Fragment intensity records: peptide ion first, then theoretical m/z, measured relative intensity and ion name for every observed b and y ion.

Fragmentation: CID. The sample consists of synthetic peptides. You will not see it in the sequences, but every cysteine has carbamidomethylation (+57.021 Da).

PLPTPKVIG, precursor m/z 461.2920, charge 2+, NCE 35
189.123/200 "y2"
211.144/3501 "b2"
356.224/3999 "y7++"
409.245/800 "b4"
412.766/200 "y8++"
416.287/100 "y4"
423.776/1500 "b8++"
513.340/500 "y5"
614.387/200 "y6"
711.440/9999 "y7"
733.461/300 "b7"

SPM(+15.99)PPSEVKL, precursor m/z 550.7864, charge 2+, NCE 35
185.092/200 "b2"
260.197/1300 "y2"
332.127/600 "b3"
336.700/400 "y6++"
359.265/2199 "y3"
385.226/200 "y7++"
429.180/400 "b4"
458.744/8998 "y8++"
485.239/6601 "b9++"
488.308/200 "y4"
507.270/1700 "y9++"
672.393/1100 "y6"
742.308/1800 "b7"
769.445/9999 "y7"
841.376/7597 "b8"
916.481/1100 "y8"
969.471/400 "b9"

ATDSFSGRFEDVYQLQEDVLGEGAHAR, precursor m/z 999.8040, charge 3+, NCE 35
349.172/200 "y7++"
383.215/700 "y3"
405.714/200 "y8++"
454.252/500 "y4"
455.249/300 "y9++"
511.274/3100 "y5"
512.762/1100 "y10++"
522.219/200 "b5"
577.283/200 "y11++"
607.260/400 "b11++"
609.251/200 "b6"
640.316/1500 "y6"
641.313/1000 "y12++"
656.794/1000 "b12++"
666.273/200 "b7"
697.338/9999 "y7"
697.855/3701 "y13++"
738.326/900 "b13++"
761.884/400 "y14++"
802.355/1100 "b14++"
810.422/6601 "y8"
822.374/600 "b8"
843.416/900 "y15++"
858.897/1000 "b15++"
892.950/2400 "y16++"
909.490/2099 "y9"
922.926/700 "b16++"
950.463/1300 "y17++"
969.442/900 "b9"
987.447/1300 "b17++"
1014.985/400 "y18++"
1024.517/2800 "y10"
1044.961/1300 "b18++"
1088.519/600 "y19++"
1094.495/1600 "b19++"
1098.485/2900 "b10"
1151.037/1100 "b20++"
1153.560/3999 "y11"
1166.569/100 "y20++"
1179.548/500 "b21++"
1195.080/200 "y21++"
1213.512/2900 "b11"
1238.596/400 "y22++"
1244.069/600 "b22++"
1272.580/300 "b23++"
1281.618/2700 "y12"
1308.098/400 "b24++"
1312.580/3501 "b12"
1355.646/400 "y24++"
1376.628/2099 "b25++"
1394.702/1800 "y13"
1412.146/1300 "b26++"
1413.160/1300 "y25++"
1475.644/2099 "b13"
1522.761/500 "y14"
1603.702/1300 "b14"
1685.824/200 "y15"
1716.786/1100 "b15"
1844.845/200 "b16"

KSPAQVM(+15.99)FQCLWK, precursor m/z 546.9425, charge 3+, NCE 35
216.134/454 "b2"
256.645/2046 "b5++"
303.657/682 "y4++"
306.179/1250 "b6++"
313.187/114 "b3"
333.192/4545 "y2"
367.686/568 "y5++"
379.697/4658 "b7++"
384.224/909 "b4"
441.221/2386 "y6++"
446.276/1363 "y3"
453.231/2500 "b8++"
512.283/5000 "b5"
514.738/6933 "y7++"
517.260/3181 "b9++"
564.272/7841 "y8++"
597.276/1250 "b10++"
606.307/4545 "y4"
611.351/3523 "b6"
628.302/795 "y9++"
653.818/4431 "b11++"
663.820/454 "y10++"
712.347/3977 "y11++"
734.365/3750 "y5"
746.857/9999 "b12++"
755.863/795 "y12++"
758.387/2273 "b7"
881.434/7499 "y6"
905.455/1023 "b8"
1028.469/2046 "y7"
1033.514/227 "b9"
1127.538/341 "y8"

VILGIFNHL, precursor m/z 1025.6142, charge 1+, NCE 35
326.244/200 "b3"
383.265/700 "b4"
496.349/300 "b5"
530.272/2300 "y4"
643.418/800 "b6"
700.378/2600 "y6"
757.461/600 "b7"
813.462/3999 "y7"
894.520/9999 "b8"
926.546/300 "y8"

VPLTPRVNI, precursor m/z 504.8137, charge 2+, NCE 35
197.128/800 "b2"
299.687/200 "y5++"
310.213/400 "b3"
411.260/1100 "b4"
439.266/400 "b8++"
455.279/9999 "y8++"
598.367/4399 "y5"
699.415/3000 "y6"
812.499/2800 "y7"
909.552/400 "y8"

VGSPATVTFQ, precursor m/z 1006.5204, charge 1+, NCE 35
341.182/286 "b4"
395.193/428 "y3"
412.219/286 "b5"
494.261/714 "y4"
513.267/1285 "b6"
595.309/1571 "y5"
612.335/5141 "b7"
713.383/1428 "b8"
763.398/8144 "y7"
850.430/2142 "y8"
860.451/9999 "b9"
907.452/143 "y9"

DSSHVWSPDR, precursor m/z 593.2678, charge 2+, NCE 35
175.119/400 "y1"
387.199/1000 "y3"
427.157/2400 "b4"
448.722/2199 "y7++"
474.231/3501 "y4"
492.238/1300 "y8++"
526.226/5297 "b5"
535.754/2199 "y9++"
660.310/9999 "y5"
712.305/1800 "b6"
759.378/3701 "y6"
799.337/800 "b7"
896.390/400 "b8"
983.469/100 "y8"
1011.417/900 "b9"

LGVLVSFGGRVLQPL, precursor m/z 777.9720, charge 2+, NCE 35
229.155/1500 "y2"
357.213/500 "y3"
470.297/100 "y4"
482.334/300 "b5"
543.327/400 "b11++"
569.366/200 "y5"
599.869/700 "b12++"
663.898/4799 "b13++"
712.425/500 "b14++"
716.434/200 "b7"
839.510/700 "y8"
986.578/800 "y9"
1073.610/800 "y10"
1085.647/1000 "b11"
1172.679/100 "y11"
1198.731/2900 "b12"
1326.789/9999 "b13"

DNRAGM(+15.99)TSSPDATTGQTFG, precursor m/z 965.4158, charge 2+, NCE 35
324.155/417 "y3"
386.178/695 "b3"
452.214/278 "y4"
457.215/555 "b4"
509.235/278 "y5"
514.237/417 "b5"
517.222/417 "b10++"
610.283/1666 "y6"
661.272/1805 "b6"
711.331/2084 "y7"
739.812/278 "b15++"
762.320/2084 "b7"
782.368/1111 "y8"
803.842/2500 "b16++"
849.352/4028 "b8"
850.881/1250 "y17++"
854.366/6249 "b17++"
897.395/417 "y9"
907.902/3332 "y18++"
927.900/7778 "b18++"
936.384/9999 "b9"
994.448/8471 "y10"
1033.437/278 "b10"
1081.480/3471 "y11"
1148.464/2639 "b11"
1168.512/1111 "y12"
1219.501/4167 "b12"
1269.559/1250 "y13"
1320.548/4306 "b13"
1416.595/278 "y14"
1421.596/3193 "b14"
1473.616/695 "y15"
1478.618/833 "b15"
1544.653/695 "y16"
1606.676/1666 "b16"

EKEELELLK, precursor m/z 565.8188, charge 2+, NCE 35
258.145/400 "b2"
260.197/1000 "y2"
372.729/100 "y6++"
373.281/2099 "y3"
387.187/800 "b3"
436.224/200 "b7++"
437.250/200 "y7++"
492.766/400 "b8++"
501.298/4099 "y8++"
502.324/2600 "y4"
516.230/400 "b4"
615.408/3000 "y5"
629.314/300 "b5"
744.450/3401 "y6"
758.357/400 "b6"
871.441/1200 "b7"
873.493/9999 "y7"
984.525/1100 "b8"